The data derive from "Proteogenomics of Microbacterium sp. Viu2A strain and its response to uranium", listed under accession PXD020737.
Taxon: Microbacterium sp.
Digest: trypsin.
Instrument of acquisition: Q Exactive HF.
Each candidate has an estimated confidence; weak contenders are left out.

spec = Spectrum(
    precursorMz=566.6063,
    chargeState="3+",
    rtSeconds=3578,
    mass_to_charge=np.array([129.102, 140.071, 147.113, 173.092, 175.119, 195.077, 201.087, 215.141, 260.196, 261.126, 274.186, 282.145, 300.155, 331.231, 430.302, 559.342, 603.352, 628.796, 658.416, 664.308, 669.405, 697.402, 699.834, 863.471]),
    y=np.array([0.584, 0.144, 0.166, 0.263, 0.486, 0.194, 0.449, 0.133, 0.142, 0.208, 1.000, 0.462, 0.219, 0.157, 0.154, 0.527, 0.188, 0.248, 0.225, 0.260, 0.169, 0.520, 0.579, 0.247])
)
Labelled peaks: y(1) at 175.12; y(10)++ at 628.80; y(11)++ at 664.31; y(12)++ at 699.83; b(2) at 201.09; b(3) at 300.16; b(3)-H2O at 282.15; a(2) at 173.09
Peptide: EAVAAFGRGEC[Carbamidomethyl]FVER
Certainty: 0.90
Alternative assignments: n/a
Formula: C73H112N22O23S
Calculated monoisotopic mass: 1696.7991 Da
Error: -1.2 ppm
Share of listed intensity explained: 38%
Neutral mass: 1696.797 Da
Stretches of unproven order: E1-A2, F6-E14